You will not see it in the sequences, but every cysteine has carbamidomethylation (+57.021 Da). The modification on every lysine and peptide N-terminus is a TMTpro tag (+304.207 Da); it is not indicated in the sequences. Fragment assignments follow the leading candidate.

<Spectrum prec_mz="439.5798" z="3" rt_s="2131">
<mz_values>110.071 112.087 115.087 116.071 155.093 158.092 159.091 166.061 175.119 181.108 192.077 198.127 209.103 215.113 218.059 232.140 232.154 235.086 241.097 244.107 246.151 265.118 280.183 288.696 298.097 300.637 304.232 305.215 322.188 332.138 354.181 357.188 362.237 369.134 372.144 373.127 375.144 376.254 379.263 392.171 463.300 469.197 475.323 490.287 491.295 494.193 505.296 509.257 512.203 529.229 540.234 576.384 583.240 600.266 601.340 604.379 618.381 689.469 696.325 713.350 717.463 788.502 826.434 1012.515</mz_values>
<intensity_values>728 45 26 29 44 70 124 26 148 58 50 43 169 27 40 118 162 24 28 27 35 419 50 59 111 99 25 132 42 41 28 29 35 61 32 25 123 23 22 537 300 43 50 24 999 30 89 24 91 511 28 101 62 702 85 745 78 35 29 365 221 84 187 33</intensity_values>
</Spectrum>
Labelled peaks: y1 +R (175.119) | y2 +G (232.140) | y3 +C (392.171) | y4 +H (529.229) | y4++ (265.118) | y5 +A (600.266) | y5++ (300.637) | y6 +L (713.350) | y7 +L (826.434) | b1 +W (491.295) | b2 +L (604.379) | b3 +L (717.463) | b4 +A (788.502) | y1-NH3 (158.092) | y2-NH3 (215.113) | y3-NH3 (375.144) | y4-NH3 (512.203) | y5-NH3 (583.240) | y6-NH3 (696.325) | a1 (463.300) | a2 (576.384) | a3 (689.469) | internal AH-CO (181.108) | internal AH (209.103) | internal CG (218.059) | internal HC (298.097) | internal LAH (322.188) | internal AHC (369.134) | immonium H (110.071) | immonium R-NH3 (112.087) | immonium W (159.091) | cleaved tag (305.215)
Call: WLLAHCGR
Certainty: 99%
Formula: C53[13C]7H94N16[15N]2O13S; Theoretical neutral mass: 1315.7144 Da; Mass error: +2.4 ppm; Bonds covered: 7 of 7; Source protein: DNA-dependent protein kinase catalytic subunit (PRKDC, P78527); Residues: 1171-1178

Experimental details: Organism: Homo sapiens. Enzyme used for proteolysis: trypsin. Spectra were acquired by HCD fragmentation.